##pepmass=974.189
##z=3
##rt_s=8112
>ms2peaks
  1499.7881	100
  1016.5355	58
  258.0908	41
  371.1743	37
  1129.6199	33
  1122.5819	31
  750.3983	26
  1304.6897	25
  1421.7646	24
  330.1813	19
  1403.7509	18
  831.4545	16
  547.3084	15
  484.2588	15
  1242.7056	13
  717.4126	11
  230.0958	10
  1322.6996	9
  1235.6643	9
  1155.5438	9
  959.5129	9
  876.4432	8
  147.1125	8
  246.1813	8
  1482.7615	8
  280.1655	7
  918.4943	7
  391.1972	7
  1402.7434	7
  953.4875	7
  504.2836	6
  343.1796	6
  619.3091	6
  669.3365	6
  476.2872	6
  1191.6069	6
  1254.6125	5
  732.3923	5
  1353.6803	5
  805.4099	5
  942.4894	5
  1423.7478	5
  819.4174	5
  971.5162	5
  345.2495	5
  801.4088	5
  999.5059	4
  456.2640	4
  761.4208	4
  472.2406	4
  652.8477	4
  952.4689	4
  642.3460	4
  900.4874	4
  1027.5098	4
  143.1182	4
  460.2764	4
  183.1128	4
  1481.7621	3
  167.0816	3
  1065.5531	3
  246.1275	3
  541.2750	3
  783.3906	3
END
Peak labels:
y1 +K	147.1125
y2 +V	246.1813
y3 +V	345.2495
y4 +D	460.2764
y5 +S	547.3084
y7 +GI	717.4126
y8 +N	831.4545
y9 +Q	959.5129
y10 +G	1016.5355
y11 +L	1129.6199
y12 +I	1242.7056
y13 +C[Carbamidomethyl]	1402.7434
y14 +P	1499.7881
y14²⁺	750.3983
b4	391.1972
b5 +I	504.2836
b7 +KE	761.4208
b8 +D	876.4432
b10 +VF	1122.5819
b11 +L	1235.6643
b12 +S	1322.6996
b13 +V	1421.7646
y9-NH3	942.4894
y10-NH3	999.5059
y14-NH3	1482.7615
y26-NH3²⁺	1423.7478
b12-H2O	1304.6897
b12-H2O²⁺	652.8477
b13-H2O	1403.7509
a2	143.1182
a5	476.2872
internal-PC[Carbamidomethyl]-CO	230.0958
internal-PC[Carbamidomethyl]	258.0908
internal-PC[Carbamidomethyl]I	371.1743
internal-KEDV	472.2406
internal-PC[Carbamidomethyl]IL	484.2588
internal-PC[Carbamidomethyl]ILGQ	669.3365
ID: GLYGIKEDVFLSVPC[Carbamidomethyl]ILGQNGISDVVK
Estimated confidence: 99%
Chemical formula: C132H214N32O40S
Matched intensity: 81%
Cleavages seen: 20 of 26
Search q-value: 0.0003
Measured neutral mass: 2919.545 Da
Residues whose order the peaks leave open: G1-G4, K6-E7, V9-F10, G21-I22

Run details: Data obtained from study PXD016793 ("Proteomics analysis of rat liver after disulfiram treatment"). The sample is from Rattus norvegicus. Conditions of this sample: strain: Sprague-Dawley; material: liver; treatment: disulfiram; dose: 100 mg/kg body weight; medium: standard diet; time: 12 weeks. Digest: trypsin. The fragmentation method was HCD, and the measurements were made on Q Exactive.